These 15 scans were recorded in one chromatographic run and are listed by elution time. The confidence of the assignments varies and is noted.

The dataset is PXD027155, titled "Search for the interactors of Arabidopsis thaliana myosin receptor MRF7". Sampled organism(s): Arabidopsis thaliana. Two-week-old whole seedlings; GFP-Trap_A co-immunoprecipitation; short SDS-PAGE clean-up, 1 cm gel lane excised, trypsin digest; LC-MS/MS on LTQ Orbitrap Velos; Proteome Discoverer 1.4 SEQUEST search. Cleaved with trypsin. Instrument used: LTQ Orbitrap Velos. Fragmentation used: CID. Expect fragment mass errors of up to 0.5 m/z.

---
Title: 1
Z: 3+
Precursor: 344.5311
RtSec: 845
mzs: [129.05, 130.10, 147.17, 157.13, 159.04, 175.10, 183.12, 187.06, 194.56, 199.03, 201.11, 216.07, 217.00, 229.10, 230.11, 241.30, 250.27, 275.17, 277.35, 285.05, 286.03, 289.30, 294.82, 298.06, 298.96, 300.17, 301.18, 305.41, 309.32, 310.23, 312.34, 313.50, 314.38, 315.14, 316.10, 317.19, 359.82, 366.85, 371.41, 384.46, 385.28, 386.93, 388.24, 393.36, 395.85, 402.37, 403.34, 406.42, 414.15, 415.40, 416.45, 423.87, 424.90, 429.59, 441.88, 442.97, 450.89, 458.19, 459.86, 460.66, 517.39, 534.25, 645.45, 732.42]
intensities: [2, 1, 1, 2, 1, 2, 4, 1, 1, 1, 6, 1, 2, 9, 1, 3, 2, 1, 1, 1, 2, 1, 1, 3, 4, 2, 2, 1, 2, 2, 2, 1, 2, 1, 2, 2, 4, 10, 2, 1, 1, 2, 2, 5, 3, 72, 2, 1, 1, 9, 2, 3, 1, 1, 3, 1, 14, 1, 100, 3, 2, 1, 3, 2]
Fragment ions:
ion	m/z
y3 +IKK	388.24
y6 +GAE	645.45
y7 2+ +S	366.85
y8 2+ +A	402.37
y9 2+ +D	459.86
b2 +ID	229.10
y8-H2O 2+	393.36
y9-H2O 2+	450.89
a2	201.11
Top hit: IDASGAEIKK [almost certain, 99%]
Modified residues: none | Elemental formula: C44H78N12O16 | Organism: Arabidopsis thaliana

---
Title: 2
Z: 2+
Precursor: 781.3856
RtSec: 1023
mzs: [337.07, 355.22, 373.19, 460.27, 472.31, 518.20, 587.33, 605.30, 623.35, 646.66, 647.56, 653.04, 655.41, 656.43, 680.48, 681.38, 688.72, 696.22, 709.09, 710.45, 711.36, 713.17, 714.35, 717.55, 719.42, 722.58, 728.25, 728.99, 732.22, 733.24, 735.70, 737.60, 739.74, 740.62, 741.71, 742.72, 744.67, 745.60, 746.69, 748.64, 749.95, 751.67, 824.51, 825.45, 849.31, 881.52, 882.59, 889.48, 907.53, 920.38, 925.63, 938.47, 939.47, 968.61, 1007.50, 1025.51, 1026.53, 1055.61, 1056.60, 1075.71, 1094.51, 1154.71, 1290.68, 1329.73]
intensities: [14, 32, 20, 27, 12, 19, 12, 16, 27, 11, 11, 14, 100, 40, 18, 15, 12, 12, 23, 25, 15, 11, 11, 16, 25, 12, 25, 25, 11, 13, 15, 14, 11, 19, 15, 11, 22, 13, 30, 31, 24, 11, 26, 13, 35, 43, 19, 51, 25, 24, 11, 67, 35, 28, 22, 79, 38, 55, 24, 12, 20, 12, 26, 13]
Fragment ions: no ion series assigned
Top hit: unidentified

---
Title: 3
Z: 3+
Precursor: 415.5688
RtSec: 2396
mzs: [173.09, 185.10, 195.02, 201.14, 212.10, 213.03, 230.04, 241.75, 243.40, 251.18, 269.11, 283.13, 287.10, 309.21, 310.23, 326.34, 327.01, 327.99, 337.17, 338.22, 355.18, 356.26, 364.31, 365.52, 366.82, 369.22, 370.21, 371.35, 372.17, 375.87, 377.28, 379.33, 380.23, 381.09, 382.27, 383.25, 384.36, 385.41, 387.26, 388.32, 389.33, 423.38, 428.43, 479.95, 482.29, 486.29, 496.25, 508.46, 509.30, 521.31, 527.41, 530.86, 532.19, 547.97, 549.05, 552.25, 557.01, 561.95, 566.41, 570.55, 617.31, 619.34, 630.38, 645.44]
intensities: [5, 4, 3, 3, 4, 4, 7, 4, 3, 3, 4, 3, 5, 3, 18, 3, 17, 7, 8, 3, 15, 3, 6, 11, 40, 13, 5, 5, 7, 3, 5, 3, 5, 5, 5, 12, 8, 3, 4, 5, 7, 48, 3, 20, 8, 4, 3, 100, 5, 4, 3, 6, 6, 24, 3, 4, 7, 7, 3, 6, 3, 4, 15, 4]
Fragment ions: no ion series assigned
Top hit: none found

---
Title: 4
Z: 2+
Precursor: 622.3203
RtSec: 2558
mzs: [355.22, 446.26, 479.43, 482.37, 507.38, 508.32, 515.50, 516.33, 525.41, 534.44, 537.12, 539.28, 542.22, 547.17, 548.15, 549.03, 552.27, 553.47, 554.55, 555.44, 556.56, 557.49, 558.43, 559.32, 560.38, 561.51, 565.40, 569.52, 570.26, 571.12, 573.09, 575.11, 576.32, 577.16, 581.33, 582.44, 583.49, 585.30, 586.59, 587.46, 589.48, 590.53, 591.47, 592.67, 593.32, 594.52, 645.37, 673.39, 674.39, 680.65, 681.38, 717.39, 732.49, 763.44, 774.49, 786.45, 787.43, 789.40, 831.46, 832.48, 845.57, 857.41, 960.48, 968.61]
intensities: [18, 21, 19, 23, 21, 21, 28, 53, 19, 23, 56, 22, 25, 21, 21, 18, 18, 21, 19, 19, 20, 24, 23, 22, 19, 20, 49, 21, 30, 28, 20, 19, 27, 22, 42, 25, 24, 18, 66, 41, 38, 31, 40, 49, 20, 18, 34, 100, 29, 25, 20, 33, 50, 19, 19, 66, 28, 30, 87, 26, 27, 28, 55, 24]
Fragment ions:
ion	m/z
y5	516.33
y6 +E	645.37
y7 +E	774.49
y8 +G	831.46
y9 +E	960.48
b6-H2O	581.33
y8 M+1	832.48
Top hit: GLIEGEEGNAVR [highly likely, 90%]
Modified residues: none | Elemental formula: C51H86N16O20

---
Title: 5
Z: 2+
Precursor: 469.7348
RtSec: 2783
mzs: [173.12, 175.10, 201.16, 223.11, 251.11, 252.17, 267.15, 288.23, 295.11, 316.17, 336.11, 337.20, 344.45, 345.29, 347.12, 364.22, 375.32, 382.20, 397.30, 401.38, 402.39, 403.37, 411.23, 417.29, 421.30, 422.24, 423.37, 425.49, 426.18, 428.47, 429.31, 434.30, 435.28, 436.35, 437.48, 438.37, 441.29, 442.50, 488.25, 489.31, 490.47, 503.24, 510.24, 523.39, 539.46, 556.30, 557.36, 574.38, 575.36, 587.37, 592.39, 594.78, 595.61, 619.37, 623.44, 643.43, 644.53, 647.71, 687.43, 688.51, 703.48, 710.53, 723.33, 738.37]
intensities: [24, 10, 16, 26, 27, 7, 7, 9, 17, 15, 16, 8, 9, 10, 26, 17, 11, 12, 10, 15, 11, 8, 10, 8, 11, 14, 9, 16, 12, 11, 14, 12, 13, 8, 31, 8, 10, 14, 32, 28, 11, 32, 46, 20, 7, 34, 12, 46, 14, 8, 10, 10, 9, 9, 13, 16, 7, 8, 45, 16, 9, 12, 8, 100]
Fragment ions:
ion	m/z
y1 +R	175.10
y3 +GD	347.12
y4 +Y	510.24
y5 +L	623.44
y6 +D	738.37
b2 +SI	201.16
b3 +D	316.17
b4 +L	429.31
b5 +Y	592.39
y7-H2O 2+	417.29
b4-H2O	411.23
b5-H2O	574.38
a2	173.12
a3	288.23
b5-H2O M+1	575.36
Top hit: SIDLYGDR [almost certain, 99%]
Modified residues: none | Elemental formula: C40H63N11O15 | Organism: Arabidopsis thaliana

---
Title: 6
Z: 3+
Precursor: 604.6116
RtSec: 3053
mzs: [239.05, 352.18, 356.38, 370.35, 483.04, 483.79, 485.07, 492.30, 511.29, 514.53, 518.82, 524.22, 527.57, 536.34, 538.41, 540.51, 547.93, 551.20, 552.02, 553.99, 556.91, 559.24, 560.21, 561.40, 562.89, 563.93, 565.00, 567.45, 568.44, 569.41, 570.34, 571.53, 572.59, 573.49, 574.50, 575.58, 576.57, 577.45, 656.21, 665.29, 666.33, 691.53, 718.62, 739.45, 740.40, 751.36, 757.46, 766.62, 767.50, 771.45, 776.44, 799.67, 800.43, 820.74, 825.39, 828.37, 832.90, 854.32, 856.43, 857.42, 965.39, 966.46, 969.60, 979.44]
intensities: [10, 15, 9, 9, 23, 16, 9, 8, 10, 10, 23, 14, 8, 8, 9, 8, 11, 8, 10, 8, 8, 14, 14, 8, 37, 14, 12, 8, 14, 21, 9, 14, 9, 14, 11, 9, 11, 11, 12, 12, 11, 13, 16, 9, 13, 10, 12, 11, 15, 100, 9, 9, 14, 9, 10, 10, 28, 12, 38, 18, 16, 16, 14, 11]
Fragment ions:
ion	m/z
y4	536.34
y5 +E	665.29
y6 +C(cam)	825.39
y8 2+ +GT	492.30
b6	656.21
b7 +T	757.46
b8 +A	828.37
b14 2+	776.44
b15 2+ +I	832.90
Top hit: GHYLNATAGTC(cam)EEM(ox)IK via the M+1 peak [highly likely, 85%]
Modified residues: carbamidomethylation on C11 and oxidation on M14 | Elemental formula: C75H119N21O27S2

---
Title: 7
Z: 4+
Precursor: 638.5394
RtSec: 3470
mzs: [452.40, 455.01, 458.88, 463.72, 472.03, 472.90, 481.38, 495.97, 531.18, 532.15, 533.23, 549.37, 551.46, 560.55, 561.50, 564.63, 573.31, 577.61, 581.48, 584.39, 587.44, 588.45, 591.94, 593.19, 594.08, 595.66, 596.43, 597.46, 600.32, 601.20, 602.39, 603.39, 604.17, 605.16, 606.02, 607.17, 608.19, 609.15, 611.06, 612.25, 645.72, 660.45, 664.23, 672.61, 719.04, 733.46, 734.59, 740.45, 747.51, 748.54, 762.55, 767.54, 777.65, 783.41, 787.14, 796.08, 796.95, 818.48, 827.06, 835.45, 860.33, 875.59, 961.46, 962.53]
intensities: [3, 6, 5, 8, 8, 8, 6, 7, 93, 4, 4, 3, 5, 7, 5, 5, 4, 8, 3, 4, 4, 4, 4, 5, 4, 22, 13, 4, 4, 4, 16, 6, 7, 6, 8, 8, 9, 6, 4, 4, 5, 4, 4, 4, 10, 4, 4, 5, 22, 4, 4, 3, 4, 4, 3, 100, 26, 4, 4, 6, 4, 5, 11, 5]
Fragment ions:
ion	m/z
y5	608.19
y11 2+	595.66
y13 2+ +FV	719.04
y14 2+ +G	747.51
y15 2+ +P	796.08
y15 3+	531.18
b8	860.33
b9 +T	961.46
b9 M+1	962.53
Top hit: WKDNDGSGTPGFVAESTGHQMSSR [almost certain, 99%]
Modified residues: none | Elemental formula: C106H159N33O39S

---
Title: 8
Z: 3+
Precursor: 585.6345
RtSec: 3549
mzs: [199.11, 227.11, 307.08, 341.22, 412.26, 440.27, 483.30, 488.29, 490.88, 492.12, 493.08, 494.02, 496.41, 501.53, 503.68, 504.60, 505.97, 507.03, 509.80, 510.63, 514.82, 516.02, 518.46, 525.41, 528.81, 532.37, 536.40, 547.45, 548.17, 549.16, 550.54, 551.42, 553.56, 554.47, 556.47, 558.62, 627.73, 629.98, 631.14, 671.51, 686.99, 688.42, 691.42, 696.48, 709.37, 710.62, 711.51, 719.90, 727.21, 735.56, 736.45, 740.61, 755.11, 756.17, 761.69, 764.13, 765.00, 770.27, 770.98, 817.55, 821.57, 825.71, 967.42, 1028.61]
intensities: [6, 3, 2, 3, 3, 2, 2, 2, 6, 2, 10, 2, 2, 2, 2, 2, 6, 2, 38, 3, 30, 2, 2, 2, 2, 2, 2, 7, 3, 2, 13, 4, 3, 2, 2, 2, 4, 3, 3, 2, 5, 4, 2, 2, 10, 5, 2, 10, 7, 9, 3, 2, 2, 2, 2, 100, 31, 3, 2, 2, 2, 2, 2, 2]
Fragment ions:
ion	m/z
y4	488.29
y6 +TV	688.42
y7 +E	817.55
y9 +PN	1028.61
y9 2+	514.82
y13 2+	719.90
b7	727.21
b14 2+	740.61
b2-NH3	199.11
b7-H2O	709.37
Top hit: SQTPSPEPNETVLVEK [almost certain, 99%]
Modified residues: none | Elemental formula: C75H123N19O29

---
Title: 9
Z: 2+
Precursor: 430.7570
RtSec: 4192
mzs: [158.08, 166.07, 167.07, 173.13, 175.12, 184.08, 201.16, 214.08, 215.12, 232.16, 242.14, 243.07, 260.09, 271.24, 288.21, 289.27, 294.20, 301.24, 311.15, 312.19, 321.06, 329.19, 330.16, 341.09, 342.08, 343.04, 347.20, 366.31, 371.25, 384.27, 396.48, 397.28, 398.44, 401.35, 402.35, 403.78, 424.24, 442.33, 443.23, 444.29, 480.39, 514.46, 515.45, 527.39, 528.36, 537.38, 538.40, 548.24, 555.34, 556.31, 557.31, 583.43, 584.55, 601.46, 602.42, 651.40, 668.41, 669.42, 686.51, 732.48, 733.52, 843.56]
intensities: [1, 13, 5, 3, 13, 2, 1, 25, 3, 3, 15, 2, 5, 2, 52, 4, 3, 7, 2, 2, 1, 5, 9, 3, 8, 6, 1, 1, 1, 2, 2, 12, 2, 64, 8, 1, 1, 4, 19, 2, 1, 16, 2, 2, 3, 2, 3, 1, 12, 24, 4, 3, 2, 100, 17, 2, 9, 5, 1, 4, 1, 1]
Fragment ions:
ion	m/z
y1 +R	175.12
y2 +L	288.21
y3 +L	401.35
y4 +L	514.46
y5 +S	601.46
y5 2+	301.24
y6 +M	732.48
b2 +QM	260.09
y3-NH3	384.27
y5-H2O	583.43
b2-H2O	242.14
b3-H2O	329.19
b3-NH3	330.16
b4-H2O	442.33
b4-NH3	443.23
b5-H2O	555.34
b5-NH3	556.31
b6-H2O	668.41
a2	232.16
y3 M+1	402.35
b4-NH3 M+1	444.29
y4 M+1	515.45
b5-NH3 M+1	557.31
y5 M+1	602.42
y6 M+1	733.52
Top hit: QMSLLLR [highly likely, 95%]
Modified residues: none | Elemental formula: C37H69N11O10S

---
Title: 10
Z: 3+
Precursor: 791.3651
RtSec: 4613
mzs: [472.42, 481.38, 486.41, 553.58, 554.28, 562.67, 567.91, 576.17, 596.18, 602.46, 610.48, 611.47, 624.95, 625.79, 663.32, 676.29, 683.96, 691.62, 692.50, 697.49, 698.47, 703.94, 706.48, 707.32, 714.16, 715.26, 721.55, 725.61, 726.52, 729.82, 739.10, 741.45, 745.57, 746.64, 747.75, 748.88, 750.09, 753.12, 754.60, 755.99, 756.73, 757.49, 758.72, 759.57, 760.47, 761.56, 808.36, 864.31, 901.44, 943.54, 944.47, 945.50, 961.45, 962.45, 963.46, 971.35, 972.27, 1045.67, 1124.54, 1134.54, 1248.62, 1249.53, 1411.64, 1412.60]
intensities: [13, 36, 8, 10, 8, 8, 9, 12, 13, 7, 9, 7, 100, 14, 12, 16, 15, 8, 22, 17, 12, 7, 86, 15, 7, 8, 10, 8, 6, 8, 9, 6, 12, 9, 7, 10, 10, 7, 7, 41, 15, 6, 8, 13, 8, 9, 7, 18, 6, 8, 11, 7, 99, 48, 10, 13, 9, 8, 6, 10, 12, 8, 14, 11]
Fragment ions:
ion	m/z
y5	576.17
y6 +S	663.32
y8 +SN	864.31
y9 +P	961.45
y9 2+	481.38
y10 +Y	1124.54
y10 2+	562.67
b5	596.18
b7 +PD	808.36
b8 +Y	971.35
b8 2+	486.41
b9 +Y	1134.54
b9 2+	567.91
b10 +N	1248.62
b10 2+	624.95
b11 +Y	1411.64
b11 2+	706.48
y9-NH3	944.47
b11-H2O 2+	697.49
b6-NH3 or y17 3+	676.29
y9 M+1	962.45
b8 M+1	972.27
b10 M+1	1249.53
b11 M+1	1412.60
Top hit: (pyro)-QPHHLPDYYNYPSNSSSLNR [almost certain, 99%]
Modified residues: cyclisation to pyroglutamate on the N-terminus | Elemental formula: C105H146N30O34

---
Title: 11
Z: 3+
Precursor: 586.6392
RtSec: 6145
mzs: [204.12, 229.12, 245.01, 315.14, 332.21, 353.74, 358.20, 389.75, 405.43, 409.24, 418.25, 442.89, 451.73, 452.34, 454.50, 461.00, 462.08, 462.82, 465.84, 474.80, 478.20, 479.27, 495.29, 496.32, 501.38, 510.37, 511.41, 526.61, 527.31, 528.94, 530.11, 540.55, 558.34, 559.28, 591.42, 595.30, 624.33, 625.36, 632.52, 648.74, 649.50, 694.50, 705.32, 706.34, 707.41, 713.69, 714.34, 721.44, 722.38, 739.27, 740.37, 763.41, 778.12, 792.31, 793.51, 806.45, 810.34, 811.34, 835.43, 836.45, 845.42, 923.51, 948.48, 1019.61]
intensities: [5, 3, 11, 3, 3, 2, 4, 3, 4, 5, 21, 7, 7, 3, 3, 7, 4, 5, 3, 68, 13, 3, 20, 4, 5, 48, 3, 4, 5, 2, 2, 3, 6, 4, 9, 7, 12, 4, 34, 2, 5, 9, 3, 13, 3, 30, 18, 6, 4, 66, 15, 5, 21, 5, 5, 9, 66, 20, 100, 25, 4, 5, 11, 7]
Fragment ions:
ion	m/z
y7 2+	405.43
y8 +N	923.51
b7	835.43
b7 2+	418.25
b9 2+ +NA	510.37
b11 2+ +PF	632.52
y6-NH3	721.44
b6 or b12 2+	706.34
b7 M+1	836.45
Top hit: FIKMDAENAPFFVTK [highly likely, 95%]
Modified residues: none | Elemental formula: C83H124N18O22S | Organism: Arabidopsis thaliana

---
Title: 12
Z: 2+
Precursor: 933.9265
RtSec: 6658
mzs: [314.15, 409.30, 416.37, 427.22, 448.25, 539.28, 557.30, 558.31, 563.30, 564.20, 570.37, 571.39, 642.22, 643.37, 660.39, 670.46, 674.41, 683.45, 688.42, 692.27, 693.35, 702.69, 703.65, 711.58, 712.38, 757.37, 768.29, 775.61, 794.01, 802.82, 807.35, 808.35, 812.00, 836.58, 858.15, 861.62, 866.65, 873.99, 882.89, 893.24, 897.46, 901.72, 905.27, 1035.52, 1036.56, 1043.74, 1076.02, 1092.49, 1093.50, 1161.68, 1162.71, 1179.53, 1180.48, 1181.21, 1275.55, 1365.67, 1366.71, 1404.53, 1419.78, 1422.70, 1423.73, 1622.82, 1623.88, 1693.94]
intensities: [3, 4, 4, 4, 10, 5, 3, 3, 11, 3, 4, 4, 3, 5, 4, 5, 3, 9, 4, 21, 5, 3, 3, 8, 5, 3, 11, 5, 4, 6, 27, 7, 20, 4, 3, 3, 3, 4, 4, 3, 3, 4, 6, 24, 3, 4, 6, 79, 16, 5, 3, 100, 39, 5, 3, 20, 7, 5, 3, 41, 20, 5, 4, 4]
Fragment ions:
ion	m/z
y3 +C(cam)IR	448.25
y4 +D	563.30
y5 +E	692.27
y6 +D	807.35
y8 +LD	1035.52
y9 +G	1092.49
y10 +S	1179.53
y11 +W	1365.67
y11 2+	683.45
y12 +G	1422.70
y13 2+ +L	768.29
y14 +S	1622.82
y14 2+	812.00
b6	688.42
b13	1419.78
y7-NH3	905.27
y12-H2O	1404.53
b3-H2O	314.15
b4-H2O	427.22
b6-H2O	670.46
b7-H2O	757.37
a6	660.39
y4 M+1	564.20
y5 M+1	693.35
y6 M+1	808.35
y8 M+1	1036.56
y9 M+1	1093.50
y10 M+1	1180.48
y11 M+1	1366.71
y12 M+1	1423.73
y14 M+1	1623.88
Top hit: LMSLGWSGLDDEDC(cam)IR [almost certain, 99%]
Modified residues: carbamidomethylation on C14 | Elemental formula: C78H123N21O28S2

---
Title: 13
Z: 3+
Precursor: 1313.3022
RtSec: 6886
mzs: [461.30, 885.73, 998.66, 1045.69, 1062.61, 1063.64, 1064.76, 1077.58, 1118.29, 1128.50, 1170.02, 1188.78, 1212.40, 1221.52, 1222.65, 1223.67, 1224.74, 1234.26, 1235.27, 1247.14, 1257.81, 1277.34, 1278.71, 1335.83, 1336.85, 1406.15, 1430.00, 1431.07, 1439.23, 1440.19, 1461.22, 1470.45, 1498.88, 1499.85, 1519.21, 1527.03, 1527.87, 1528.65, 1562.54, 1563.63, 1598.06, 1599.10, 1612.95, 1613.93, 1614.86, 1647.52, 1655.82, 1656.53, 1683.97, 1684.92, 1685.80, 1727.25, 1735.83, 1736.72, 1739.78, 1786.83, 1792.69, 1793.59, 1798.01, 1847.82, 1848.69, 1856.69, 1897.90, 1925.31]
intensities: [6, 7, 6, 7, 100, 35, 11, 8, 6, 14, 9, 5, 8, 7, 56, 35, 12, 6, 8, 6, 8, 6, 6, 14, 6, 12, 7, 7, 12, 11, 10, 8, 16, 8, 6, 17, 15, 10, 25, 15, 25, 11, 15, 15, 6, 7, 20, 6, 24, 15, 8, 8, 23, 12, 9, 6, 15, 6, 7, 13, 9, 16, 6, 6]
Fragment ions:
ion	m/z
y5	461.30
y11	1062.61
y12 +C(cam)	1222.65
y13 +L	1335.83
y14 +Y	1498.88
y15 +N	1612.95
y16 +A	1683.97
y22 2+	1170.02
y23 2+ +E	1234.26
y26 2+ +EVD	1406.15
y28 2+ +NQ	1527.03
y29 2+ +A	1562.54
y30 2+ +A	1598.06
b11	1257.81
b16	1786.83
b31 2+	1739.78
y11-NH3	1045.69
b17-NH3	1897.90
b18-H2O 2+	998.66
b25-H2O 2+	1430.00
b20 2+ or b10	1128.50
y11 M+1	1063.64
y12 M+1	1223.67
y13 M+1	1336.85
y14 M+1	1499.85
y15 M+1	1613.93
y16 M+1	1684.92
Top hit: VQQLC(cam)DAANQEVDEADKVQIANYLC(cam)PGNYAVSGGLK [highly likely, 90%]
Modified residues: carbamidomethylation on C5 and carbamidomethylation on C25 | Elemental formula: C167H265N47O59S2

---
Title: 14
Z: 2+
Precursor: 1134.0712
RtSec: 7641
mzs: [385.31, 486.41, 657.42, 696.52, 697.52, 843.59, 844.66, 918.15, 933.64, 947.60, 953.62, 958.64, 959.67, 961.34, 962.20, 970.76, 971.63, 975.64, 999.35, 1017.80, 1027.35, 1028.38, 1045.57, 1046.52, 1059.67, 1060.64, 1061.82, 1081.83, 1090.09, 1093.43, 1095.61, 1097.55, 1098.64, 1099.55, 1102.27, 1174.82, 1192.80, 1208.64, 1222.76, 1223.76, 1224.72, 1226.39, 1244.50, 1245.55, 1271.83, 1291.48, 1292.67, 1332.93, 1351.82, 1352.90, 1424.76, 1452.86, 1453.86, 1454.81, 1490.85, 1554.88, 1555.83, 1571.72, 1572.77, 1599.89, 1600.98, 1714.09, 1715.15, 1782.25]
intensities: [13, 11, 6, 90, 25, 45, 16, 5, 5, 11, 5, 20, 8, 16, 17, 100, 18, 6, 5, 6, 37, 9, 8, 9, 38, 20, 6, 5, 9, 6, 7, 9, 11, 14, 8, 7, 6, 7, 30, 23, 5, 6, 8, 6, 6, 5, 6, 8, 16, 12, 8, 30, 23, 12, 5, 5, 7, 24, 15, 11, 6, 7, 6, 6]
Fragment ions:
ion	m/z
y3 +PIR	385.31
y4 +T	486.41
y6 +PI	696.52
y7 +F	843.59
y8 +D	958.64
y9 +T	1059.67
y10 +Y	1222.76
y11 +E	1351.82
y12 +T	1452.86
y13 +F	1599.89
y16 2+ +PEN	970.76
y17 2+ +I	1027.35
b9	1045.57
b10 +Y	1208.64
b12 +TD	1424.76
b13 +F	1571.72
b11-NH3	1292.67
b13-NH3	1554.88
y6 M+1	697.52
y7 M+1	844.66
y8 M+1	959.67
y9 M+1	1060.64
y10 M+1	1223.76
y11 M+1	1352.90
y12 M+1	1453.86
b13 M+1	1572.77
y13 M+1	1600.98
Top hit: VDIPENFTEYTDFPITPIR [almost certain, 99%]
Modified residues: none | Elemental formula: C105H155N23O33

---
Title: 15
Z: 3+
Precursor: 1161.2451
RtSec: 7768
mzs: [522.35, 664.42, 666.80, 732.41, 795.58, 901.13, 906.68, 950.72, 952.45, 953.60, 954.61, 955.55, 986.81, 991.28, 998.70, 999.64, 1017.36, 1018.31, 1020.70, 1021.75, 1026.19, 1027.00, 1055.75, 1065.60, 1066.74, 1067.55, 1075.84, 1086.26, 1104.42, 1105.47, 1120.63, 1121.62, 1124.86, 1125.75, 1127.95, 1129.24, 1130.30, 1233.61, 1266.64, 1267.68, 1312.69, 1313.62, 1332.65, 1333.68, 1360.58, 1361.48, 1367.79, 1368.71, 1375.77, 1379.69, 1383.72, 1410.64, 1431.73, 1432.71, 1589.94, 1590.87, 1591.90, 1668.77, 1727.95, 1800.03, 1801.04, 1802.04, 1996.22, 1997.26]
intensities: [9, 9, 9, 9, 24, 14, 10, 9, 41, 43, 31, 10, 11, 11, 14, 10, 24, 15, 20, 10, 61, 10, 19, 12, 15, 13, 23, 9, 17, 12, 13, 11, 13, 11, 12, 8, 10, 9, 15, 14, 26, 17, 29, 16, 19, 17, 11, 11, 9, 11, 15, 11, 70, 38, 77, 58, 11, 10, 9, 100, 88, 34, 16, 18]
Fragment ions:
ion	m/z
y6	664.42
y8 +EL	906.68
y9 +N	1020.70
y11 +YE	1312.69
y12 +A	1383.72
y15 +ENT	1727.95
y18 2+ +PII	1026.19
y19 2+ +V	1075.84
b10	1120.63
b11 +L	1233.61
b12 +V	1332.65
b12 2+	666.80
b13 +V	1431.73
b30 2+	1668.77
y19-H2O 2+	1066.74
a6	522.35
y9 M+1	1021.75
b10 M+1	1121.62
y11 M+1	1313.62
b12 M+1	1333.68
b13 M+1	1432.71
Top hit: GIQGHGYYDELVVPIIENTAYENELTDSLTK [highly likely, 90%]
Modified residues: none | Elemental formula: C155H237N37O54